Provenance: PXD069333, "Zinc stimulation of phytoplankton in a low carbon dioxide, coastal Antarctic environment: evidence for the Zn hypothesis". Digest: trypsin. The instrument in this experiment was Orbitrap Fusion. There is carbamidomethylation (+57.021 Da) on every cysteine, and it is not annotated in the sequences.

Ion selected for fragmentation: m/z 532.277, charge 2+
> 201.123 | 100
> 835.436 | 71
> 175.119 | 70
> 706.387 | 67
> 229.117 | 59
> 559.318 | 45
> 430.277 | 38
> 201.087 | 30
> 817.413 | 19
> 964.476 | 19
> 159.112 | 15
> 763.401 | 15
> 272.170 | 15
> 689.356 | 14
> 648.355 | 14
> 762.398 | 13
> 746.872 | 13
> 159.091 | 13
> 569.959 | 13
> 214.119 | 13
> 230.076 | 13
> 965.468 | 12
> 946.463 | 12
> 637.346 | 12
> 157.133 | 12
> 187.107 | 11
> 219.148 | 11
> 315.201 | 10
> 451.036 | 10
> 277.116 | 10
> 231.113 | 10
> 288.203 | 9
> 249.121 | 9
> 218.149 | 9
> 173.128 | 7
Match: VEEFEAALR [99%]
Molecular formula: C47H74N12O16; Matched intensity: 70%; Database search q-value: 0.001
Peaks accounted for:
> 201.123 | 100 [a2]
> 835.436 | 71 [y7]
> 175.119 | 70 [y1]
> 706.387 | 67 [y6]
> 229.117 | 59 [b2]
> 559.318 | 45 [y5]
> 430.277 | 38 [y4]
> 201.087 | 30 [internal EA]
> 817.413 | 19 [y7-H2O]
> 964.476 | 19 [y8]
> 159.112 | 15 [?]
> 763.401 | 15 [?]
> 272.170 | 15 [?]
> 689.356 | 14 [y6-NH3]
> 648.355 | 14 [?]
> 762.398 | 13 [?]
> 746.872 | 13 [?]
> 159.091 | 13 [?]
> 569.959 | 13 [?]
> 214.119 | 13 [?]
> 230.076 | 13 [?]
> 965.468 | 12 [?]
> 946.463 | 12 [y8-H2O]
> 637.346 | 12 [?]
> 157.133 | 12 [?]
> 187.107 | 11 [?]
> 219.148 | 11 [?]
> 315.201 | 10 [?]
> 451.036 | 10 [?]
> 277.116 | 10 [internal EF]
> 231.113 | 10 [?]
> 288.203 | 9 [y2]
> 249.121 | 9 [internal EF-CO]
> 218.149 | 9 [?]
> 173.128 | 7 [?]